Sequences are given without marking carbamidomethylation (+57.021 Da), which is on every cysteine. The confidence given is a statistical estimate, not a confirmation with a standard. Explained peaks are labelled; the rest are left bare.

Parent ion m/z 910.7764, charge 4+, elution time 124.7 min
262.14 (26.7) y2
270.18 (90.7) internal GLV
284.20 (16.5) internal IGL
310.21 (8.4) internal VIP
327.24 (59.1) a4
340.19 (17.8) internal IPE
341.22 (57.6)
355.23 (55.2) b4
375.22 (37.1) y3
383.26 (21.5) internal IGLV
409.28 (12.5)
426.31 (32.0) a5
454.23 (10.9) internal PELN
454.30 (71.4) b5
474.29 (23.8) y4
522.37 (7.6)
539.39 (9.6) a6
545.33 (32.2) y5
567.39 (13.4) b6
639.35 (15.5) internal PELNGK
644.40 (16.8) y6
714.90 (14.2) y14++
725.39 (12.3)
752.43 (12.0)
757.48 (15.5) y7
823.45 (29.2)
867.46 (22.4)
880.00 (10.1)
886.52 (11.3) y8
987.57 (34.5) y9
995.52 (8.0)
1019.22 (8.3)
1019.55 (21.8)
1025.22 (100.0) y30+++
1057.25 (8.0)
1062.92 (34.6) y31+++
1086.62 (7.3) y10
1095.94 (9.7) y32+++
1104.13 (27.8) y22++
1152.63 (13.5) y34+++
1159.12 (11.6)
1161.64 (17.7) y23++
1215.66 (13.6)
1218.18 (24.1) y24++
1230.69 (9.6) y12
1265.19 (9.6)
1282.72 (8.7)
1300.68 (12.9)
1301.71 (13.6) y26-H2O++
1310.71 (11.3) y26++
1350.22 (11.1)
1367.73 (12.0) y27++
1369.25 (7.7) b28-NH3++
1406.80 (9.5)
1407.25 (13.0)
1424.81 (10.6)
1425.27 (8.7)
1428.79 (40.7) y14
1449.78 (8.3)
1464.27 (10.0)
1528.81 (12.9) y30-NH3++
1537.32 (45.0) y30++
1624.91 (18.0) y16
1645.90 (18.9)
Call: AIGLVIPELNGKLDGAAQRVPVPTGSVTELVAVLDK (high, 99%)
Modifications: none
Molecular formula: C163H279N43O50
Monoisotopic mass: 3639.0611 Da
Cleavages seen: 21 of 35
Species: Streptococcus mutans
Order taken from the database: A1-I2, G3-L4, P7-L9, G11-K12, G15-V20, P21-V22, P23-T24, G25-S26, D35-K36

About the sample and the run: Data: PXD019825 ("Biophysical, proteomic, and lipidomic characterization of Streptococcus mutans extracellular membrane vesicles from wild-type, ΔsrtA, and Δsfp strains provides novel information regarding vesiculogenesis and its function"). The biological material was derived from Streptococcus mutans serotype C. The peptides result from digestion with trypsin. Measurements were performed with Q Exactive HF as the instrument.